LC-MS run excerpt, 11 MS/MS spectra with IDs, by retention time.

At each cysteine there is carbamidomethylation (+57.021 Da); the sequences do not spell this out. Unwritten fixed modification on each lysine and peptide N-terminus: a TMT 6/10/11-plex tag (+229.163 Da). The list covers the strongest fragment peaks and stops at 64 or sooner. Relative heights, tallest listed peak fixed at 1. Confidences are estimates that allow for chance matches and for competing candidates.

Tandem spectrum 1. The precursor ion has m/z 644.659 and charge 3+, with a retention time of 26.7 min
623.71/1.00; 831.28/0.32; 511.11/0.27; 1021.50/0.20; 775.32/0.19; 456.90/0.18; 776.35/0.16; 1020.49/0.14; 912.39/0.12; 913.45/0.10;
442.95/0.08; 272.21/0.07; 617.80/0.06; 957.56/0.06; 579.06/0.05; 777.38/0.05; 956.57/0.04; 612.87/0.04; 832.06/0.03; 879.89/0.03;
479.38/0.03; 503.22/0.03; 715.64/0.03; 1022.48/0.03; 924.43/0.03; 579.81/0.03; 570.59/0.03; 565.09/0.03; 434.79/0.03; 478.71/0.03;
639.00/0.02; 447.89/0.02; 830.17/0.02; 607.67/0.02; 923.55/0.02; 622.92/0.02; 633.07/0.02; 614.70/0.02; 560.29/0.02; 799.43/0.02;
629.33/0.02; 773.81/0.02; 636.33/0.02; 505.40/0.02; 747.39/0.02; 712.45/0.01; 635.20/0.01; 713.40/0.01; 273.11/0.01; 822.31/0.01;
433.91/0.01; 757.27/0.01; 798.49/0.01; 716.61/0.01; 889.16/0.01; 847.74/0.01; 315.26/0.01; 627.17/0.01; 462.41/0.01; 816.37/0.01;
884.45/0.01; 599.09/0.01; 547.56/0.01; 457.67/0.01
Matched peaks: y9++ 511.11 | b6 775.32 | b7++ 456.90 | y7 776.35 | y9 1020.49 | b7 912.39 | y7 13C 777.38 | b3 503.22 | y8 923.55
Shortlist: {"SGEGSQHPFGAM[+15.9949]NIVR": "confident"}
PTMs: oxidation on M12 | Theoretical neutral mass: 1930.9522 Da | Organism: Homo sapiens

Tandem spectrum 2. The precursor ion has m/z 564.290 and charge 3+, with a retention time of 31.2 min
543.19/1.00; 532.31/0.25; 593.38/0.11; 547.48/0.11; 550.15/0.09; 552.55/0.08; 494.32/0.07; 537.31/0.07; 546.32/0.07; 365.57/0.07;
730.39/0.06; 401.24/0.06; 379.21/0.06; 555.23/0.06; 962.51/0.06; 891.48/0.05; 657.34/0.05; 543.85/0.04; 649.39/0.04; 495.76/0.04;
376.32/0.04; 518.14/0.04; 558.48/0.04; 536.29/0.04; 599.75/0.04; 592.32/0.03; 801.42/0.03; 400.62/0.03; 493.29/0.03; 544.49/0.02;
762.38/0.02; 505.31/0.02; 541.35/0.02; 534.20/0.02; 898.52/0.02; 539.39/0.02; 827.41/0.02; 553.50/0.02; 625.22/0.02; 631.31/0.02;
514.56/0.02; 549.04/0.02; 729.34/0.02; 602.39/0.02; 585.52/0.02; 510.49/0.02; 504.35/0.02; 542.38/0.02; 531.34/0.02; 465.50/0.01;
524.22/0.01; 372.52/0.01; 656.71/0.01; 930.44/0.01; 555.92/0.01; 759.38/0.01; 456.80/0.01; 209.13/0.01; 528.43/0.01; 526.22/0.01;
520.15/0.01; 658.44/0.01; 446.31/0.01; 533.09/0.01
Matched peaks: y11++ 593.38 | b8++ 550.15 | y3 379.21 | b7 962.51 | b6 891.48 | b4 649.39 | y5 592.32 | y4 493.29 | b5 762.38 | b2 505.31
Shortlist: {"M[+15.9949]QGSLEAHVNGFR": "confident"}
PTMs: oxidation on M1 | Theoretical neutral mass: 1689.8460 Da | Organism: Homo sapiens

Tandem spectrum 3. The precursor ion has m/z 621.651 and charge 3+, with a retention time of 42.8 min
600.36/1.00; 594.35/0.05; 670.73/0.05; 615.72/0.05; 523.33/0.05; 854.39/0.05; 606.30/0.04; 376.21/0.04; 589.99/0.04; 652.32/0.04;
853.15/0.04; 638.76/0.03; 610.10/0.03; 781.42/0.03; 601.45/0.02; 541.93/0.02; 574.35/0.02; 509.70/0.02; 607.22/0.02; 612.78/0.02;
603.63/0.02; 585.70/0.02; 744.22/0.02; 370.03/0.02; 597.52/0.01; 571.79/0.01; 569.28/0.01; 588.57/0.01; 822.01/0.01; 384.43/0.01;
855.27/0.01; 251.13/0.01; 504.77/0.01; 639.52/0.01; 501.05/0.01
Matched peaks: b9++ 670.73 | parent-H2O+++ 615.72 | y2 523.33 | b8++ 606.30 | y1 376.21 | y3 652.32 | y4 781.42 | b7++ 541.93
Shortlist: {"RDM[+15.9949]GFTEEEFK": "confident"}
PTMs: oxidation on M3 | Theoretical neutral mass: 1861.9286 Da | Organism: Homo sapiens

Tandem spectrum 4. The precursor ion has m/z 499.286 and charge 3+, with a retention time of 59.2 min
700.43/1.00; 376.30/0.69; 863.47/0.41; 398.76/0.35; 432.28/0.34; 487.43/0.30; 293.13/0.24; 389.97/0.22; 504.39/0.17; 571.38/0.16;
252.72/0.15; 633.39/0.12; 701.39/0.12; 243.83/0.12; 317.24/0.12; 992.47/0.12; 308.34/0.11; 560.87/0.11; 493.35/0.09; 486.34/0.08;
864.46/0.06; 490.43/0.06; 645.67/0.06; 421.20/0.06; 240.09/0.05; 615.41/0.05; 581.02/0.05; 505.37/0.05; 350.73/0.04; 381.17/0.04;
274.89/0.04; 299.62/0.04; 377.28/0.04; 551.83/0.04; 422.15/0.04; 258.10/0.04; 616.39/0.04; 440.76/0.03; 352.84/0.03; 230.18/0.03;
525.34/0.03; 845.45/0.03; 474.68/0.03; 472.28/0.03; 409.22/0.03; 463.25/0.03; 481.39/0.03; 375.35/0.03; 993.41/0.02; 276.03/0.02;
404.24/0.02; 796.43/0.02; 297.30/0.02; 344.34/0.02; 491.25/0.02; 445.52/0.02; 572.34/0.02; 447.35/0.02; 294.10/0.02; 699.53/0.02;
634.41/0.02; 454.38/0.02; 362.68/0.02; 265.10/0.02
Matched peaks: b4 700.43 | y1 376.30 | b5 863.47 | y4++ 398.76 | b5++ 432.28 | y4-H2O++ 389.97 | y2 504.39 | b3 571.38 | y2++ 252.72 | y3 633.39 | b4 13C 701.39 | y3++ 317.24 | b6 992.47 | b7++ 560.87 | parent-H2O+++ 493.35 | y2-H2O 486.34 | b5 13C 864.46 | y3-H2O 615.41 | y2 13C 505.37 | b4++ 350.73 | y1 13C 377.28 | b7-H2O++ 551.83 | b5-H2O 845.45 | b2 472.28 | y5++ 463.25 | b6 13C 993.41 | y4 796.43 | b3 13C 572.34 | y3 13C 634.41
Shortlist: {"LEVEYEQK": "confident"}
PTMs: only the fixed ones | Theoretical neutral mass: 1494.8336 Da | Organism: Homo sapiens

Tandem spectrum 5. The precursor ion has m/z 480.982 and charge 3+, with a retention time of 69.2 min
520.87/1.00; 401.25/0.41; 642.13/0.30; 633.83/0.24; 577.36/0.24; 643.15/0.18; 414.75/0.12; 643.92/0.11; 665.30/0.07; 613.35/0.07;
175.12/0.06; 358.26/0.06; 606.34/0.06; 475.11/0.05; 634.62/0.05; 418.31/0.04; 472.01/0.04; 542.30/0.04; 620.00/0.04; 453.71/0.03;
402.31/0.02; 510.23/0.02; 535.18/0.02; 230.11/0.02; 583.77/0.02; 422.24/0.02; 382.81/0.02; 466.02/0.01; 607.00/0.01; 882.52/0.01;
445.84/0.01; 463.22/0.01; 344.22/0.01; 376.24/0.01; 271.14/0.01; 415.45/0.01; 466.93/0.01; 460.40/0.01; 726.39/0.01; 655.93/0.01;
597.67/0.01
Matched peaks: b5++ 520.87 | y3 401.25 | b7++ 633.83 | b6++ 577.36 | b3++ 414.75 | y5 613.35 | y1 175.12 | b1 358.26 | parent-H2O+++ 475.11 | y7++ 542.30 | y3 13C 402.31
Shortlist: {"QKLPDLLR": "confident"}
PTMs: only the fixed ones | Theoretical neutral mass: 1439.9230 Da | Organism: Homo sapiens

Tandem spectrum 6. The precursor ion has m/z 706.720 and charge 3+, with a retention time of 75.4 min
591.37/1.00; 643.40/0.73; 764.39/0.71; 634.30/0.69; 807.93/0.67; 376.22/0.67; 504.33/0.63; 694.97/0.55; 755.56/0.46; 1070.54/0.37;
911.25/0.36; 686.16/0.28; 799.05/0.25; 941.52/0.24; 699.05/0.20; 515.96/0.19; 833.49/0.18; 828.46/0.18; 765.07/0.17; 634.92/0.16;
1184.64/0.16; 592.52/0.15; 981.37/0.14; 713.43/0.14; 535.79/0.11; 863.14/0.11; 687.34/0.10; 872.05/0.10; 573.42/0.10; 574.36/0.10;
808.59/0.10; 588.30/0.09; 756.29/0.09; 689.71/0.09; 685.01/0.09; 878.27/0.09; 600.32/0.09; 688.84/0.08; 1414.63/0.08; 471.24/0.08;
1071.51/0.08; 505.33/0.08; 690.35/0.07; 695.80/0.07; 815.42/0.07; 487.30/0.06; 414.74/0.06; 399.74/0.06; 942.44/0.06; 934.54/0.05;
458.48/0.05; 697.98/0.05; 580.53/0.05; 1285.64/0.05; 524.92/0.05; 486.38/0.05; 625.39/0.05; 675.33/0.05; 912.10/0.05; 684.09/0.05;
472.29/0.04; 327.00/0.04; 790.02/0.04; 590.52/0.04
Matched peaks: y3 591.37 | b9++ 643.40 | b11++ 764.39 | b9-H2O++ 634.30 | b12++ 807.93 | y1 376.22 | y2 504.33 | b11-H2O++ 755.56 | b7 1070.54 | b12-H2O++ 799.05 | b6 941.52 | b10-H2O++ 699.05 | y7-H2O++ 515.96 | y5 833.49 | b5 828.46 | b8 1184.64 | y3 13C 592.52 | b4 713.43 | b7++ 535.79 | b13-H2O++ 863.14 | b13++ 872.05 | y3-H2O 573.42 | b3 600.32 | b10 1414.63 | b6++ 471.24 | b7 13C 1071.51 | y2 13C 505.33 | y2-NH3 487.30 | b5++ 414.74 | b6 13C 942.44 | y6 934.54 | b9 1285.64 | y7++ 524.92 | y2-H2O 486.38 | b2 472.29
Shortlist: {"NQQLDLENTELSQK": "confident"}
PTMs: only the fixed ones | Theoretical neutral mass: 2117.1370 Da | Organism: Homo sapiens

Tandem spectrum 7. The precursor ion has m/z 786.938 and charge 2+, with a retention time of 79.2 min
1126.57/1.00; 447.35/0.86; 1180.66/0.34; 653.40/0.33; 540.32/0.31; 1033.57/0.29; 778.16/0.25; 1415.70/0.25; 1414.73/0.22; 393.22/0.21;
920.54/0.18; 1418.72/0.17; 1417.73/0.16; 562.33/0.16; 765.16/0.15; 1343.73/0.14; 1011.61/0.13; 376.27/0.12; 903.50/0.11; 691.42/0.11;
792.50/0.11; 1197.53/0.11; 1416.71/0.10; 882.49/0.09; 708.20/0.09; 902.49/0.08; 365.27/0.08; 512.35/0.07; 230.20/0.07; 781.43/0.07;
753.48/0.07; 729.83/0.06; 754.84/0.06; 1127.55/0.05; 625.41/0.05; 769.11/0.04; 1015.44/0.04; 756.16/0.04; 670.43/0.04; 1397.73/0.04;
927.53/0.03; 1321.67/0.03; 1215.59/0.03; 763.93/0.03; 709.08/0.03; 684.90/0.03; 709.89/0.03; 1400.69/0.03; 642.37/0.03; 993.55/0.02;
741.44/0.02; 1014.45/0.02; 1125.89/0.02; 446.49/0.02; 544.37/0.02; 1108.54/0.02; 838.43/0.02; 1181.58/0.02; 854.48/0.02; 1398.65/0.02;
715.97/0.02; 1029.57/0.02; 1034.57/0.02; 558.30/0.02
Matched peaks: b7 1126.57 | y2 447.35 | y8 1180.66 | b3 653.40 | b2 540.32 | y7 1033.57 | parent-H2O++ 778.16 | b1 393.22 | y6 920.54 | y3 562.33 | b6 1011.61 | y1 376.27 | y6-NH3 903.50 | y4 691.42 | y5 792.50 | b8 1197.53 | b5 882.49 | y6-H2O 902.49 | a1 365.27 | a2 512.35 | b4 781.43 | a4 753.48 | b7 13C 1127.55 | a3 625.41 | b6-H2O 993.55 | y3-H2O 544.37 | b7-H2O 1108.54 | y8 13C 1181.58 | a5 854.48 | y7 13C 1034.57
Shortlist: {"YFLQTEDAK": "confident"}
PTMs: only the fixed ones | Theoretical neutral mass: 1571.8601 Da | Organism: Homo sapiens

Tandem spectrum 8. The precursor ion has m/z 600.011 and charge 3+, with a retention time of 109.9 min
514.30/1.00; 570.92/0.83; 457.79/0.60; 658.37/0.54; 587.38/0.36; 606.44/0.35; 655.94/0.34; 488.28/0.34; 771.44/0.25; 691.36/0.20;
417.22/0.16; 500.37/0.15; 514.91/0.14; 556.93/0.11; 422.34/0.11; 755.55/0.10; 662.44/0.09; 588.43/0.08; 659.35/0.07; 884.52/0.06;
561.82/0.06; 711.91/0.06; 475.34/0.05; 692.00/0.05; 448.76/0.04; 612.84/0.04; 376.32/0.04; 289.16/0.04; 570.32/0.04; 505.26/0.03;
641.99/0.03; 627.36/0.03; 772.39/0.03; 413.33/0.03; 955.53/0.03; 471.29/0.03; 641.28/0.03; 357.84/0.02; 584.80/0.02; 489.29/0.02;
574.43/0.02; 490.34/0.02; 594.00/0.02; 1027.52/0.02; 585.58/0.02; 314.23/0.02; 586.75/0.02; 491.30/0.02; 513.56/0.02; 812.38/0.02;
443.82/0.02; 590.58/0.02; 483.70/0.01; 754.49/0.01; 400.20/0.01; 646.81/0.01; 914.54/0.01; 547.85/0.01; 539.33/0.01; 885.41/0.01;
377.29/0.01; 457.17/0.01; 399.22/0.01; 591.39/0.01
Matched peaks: b7++ 514.30 | b8++ 570.92 | b6++ 457.79 | y6 658.37 | y5 587.38 | b9++ 606.44 | b10++ 655.94 | y4 488.28 | y7 771.44 | b11++ 691.36 | y3 417.22 | b5++ 422.34 | b12++ 755.55 | y5 13C 588.43 | y6 13C 659.35 | y8 884.52 | b8-H2O++ 561.82 | y2 289.16 | y5-NH3 570.32 | b7-H2O++ 505.26 | b3 627.36 | y7 13C 772.39 | y9 955.53 | y4-NH3 471.29 | b4++ 357.84 | y4 13C 489.29 | b2 490.34 | b7 1027.52 | y8 13C 885.41
Shortlist: {"FLHSEALLAVAQNR": "confident"}
PTMs: only the fixed ones | Theoretical neutral mass: 1797.0100 Da | Organism: Homo sapiens

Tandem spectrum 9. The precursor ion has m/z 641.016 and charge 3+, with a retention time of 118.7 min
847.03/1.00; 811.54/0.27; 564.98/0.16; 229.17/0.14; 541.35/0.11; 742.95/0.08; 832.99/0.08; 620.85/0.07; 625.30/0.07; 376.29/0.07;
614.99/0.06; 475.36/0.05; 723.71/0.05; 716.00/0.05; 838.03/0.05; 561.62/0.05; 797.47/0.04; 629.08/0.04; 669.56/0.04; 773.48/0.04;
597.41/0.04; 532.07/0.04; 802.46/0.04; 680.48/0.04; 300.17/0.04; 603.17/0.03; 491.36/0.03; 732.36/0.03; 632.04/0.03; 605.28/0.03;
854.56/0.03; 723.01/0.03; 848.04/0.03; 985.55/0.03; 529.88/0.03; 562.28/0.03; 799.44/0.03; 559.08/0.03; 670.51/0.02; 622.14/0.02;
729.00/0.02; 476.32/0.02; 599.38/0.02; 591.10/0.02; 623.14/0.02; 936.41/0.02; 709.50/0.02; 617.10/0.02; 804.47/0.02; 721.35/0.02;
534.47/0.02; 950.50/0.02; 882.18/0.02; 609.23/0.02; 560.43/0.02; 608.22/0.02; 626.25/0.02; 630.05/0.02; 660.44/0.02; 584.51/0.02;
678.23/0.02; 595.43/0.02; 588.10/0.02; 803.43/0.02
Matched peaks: b13++ 847.03 | b12++ 811.54 | b13+++ 564.98 | y2 229.17 | b12+++ 541.35 | b11++ 742.95 | b10++ 669.56 | y3 300.17 | b6 854.56 | b7 985.55 | y7 799.44 | b3 599.38
Shortlist: {"LQQAIAMHSQFHAPL": "confident"}
PTMs: only the fixed ones | Theoretical neutral mass: 1920.0243 Da | Organism: Homo sapiens

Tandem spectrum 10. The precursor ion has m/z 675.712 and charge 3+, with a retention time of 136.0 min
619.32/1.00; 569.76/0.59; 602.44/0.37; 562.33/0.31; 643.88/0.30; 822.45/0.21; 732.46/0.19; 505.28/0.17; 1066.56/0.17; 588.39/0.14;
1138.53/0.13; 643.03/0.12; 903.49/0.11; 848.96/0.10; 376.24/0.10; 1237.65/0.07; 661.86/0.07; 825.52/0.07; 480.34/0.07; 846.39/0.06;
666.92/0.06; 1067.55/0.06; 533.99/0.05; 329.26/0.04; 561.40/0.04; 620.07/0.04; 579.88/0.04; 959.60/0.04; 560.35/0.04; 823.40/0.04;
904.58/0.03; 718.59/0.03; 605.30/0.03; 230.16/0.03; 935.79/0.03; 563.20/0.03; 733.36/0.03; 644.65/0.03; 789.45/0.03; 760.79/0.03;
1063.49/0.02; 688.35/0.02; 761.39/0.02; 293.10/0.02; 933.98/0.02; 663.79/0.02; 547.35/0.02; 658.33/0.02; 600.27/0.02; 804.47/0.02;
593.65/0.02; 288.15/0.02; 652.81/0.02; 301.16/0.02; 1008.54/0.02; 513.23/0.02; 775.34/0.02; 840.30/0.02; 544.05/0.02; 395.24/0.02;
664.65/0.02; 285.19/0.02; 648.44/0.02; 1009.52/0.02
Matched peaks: y8++ 619.32 | b8++ 602.44 | y3 562.33 | y5 822.45 | b10++ 732.46 | y2 505.28 | b7 1066.56 | b6 903.49 | y12++ 848.96 | y1 376.24 | b12++ 825.52 | y6++ 480.34 | b7 13C 1067.55 | b1 329.26 | y6 959.60 | y5 13C 823.40 | b6 13C 904.58 | y3 13C 563.20 | b5 789.45 | y5-H2O 804.47
Shortlist: {"VPSYLNYHFLGEK": "confident"}
PTMs: only the fixed ones | Theoretical neutral mass: 2024.1137 Da | Organism: Homo sapiens

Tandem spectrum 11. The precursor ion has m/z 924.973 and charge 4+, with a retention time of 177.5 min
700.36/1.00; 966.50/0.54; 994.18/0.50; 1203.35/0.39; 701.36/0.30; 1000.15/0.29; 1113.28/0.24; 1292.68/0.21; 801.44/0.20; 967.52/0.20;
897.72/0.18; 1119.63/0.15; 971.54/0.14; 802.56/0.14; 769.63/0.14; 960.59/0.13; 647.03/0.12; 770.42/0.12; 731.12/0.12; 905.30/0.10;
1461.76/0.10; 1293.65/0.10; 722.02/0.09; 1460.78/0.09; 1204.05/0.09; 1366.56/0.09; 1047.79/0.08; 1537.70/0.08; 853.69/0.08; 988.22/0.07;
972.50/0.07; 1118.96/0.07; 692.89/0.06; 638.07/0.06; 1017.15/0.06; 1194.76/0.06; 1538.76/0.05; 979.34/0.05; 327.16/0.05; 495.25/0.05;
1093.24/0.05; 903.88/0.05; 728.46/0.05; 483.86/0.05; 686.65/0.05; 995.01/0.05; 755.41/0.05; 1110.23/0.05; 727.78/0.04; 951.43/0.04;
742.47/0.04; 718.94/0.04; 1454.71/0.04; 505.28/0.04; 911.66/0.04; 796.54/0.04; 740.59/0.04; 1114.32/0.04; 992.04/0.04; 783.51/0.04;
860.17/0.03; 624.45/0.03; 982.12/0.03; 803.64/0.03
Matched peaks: y6 700.36 | b8 966.50 | y24++ 1203.35 | y6 13C 701.36 | b22-H2O++ 1113.28 | b12 1292.68 | y7 801.44 | b8 13C 967.52 | y9 971.54 | b12++ 647.03 | b14++ 731.12 | b18++ 905.30 | b14 13C 1461.76 | b12 13C 1293.65 | b14 1460.78 | y28++ 1366.56 | b21-H2O++ 1047.79 | y9 13C 972.50 | y22++ 1118.96 | y22-H2O++ 1110.23 | y14 1454.71 | b3 505.28 | b20-H2O++ 982.12
Shortlist: {"GAM[+15.9949]PPAPVPAGTPAPPGPATMMPDGTLGLTPPTTER": "fairly confident"}
PTMs: oxidation on M3 | Theoretical neutral mass: 3695.8564 Da | Organism: Homo sapiens

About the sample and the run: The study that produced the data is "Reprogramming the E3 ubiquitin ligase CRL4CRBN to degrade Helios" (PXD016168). Taxonomy: Homo sapiens. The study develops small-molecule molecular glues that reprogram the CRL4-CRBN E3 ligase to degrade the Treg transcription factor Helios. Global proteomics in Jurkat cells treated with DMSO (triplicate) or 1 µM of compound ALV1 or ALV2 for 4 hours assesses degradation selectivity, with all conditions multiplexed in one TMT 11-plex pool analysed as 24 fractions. The sample: run type: fraction series; strain: Jurkat; material: cells; health: T-cell acute lymphoblastic leukemia cell line; time: 4 hours; tmt channels: vehicle (DMSO) x3, ALV1 1 µM, ALV2 1 µM; fraction: 3. Digestion enzyme: trypsin. Peptides were fragmented with CID and the spectra were recorded on Orbitrap Fusion Lumos. Expect fragment mass errors of up to 0.5 m/z.